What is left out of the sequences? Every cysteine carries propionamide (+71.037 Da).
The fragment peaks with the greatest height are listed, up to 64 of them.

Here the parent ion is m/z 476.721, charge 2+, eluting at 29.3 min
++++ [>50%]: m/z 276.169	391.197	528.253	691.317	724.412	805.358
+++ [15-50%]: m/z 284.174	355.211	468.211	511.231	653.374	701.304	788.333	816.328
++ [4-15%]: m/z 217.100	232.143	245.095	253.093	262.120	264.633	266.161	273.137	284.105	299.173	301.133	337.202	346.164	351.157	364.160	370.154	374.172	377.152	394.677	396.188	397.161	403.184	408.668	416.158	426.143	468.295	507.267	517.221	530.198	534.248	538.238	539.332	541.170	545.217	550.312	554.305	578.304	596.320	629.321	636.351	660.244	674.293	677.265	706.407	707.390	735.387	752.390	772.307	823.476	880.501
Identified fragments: 276.169 -> y(2)+, 391.197 -> y(3)+, 528.253 -> y(4)+, 264.633 -> y(4)++, 691.317 -> y(5)+, 346.164 -> y(5)++, 805.358 -> y(6)+, 403.184 -> y(6)++, 262.120 -> b(2)+, 677.265 -> b(5)+, 374.172 -> y(3)-NH3+, 511.231 -> y(4)-NH3+, 674.293 -> y(5)-NH3+, 788.333 -> y(6)-NH3+, 394.677 -> y(6)-NH3++, 245.095 -> b(2)-NH3+, 545.217 -> b(4)-NH3+, 660.244 -> b(5)-NH3+, 468.211 -> prec-NH3++, 253.093 -> int HD, 273.137 -> int YH-CO, 301.133 -> int YH, 416.158 -> int YHD, 530.198 -> int NYHD
Rank 1: FNYHDTR (98%)
PTMs: none
Formula: C42H57N13O13
Monoisotopic mass: 951.4199 Da
Intensity explained: 57%
Backbone bonds with an ion: 5 of 6
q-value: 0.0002
Observed mass: 951.427 Da
Specificity: one end was not made by the enzyme

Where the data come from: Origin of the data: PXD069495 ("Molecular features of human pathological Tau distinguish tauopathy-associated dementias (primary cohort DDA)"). The sample comes from Homo sapiens. Conditions of this sample: material: cerebral cortex; clinical group: Alzheimer disease; extract: sarkosyl-insoluble fraction. Digest: trypsin. MS instrument: timsTOF Pro.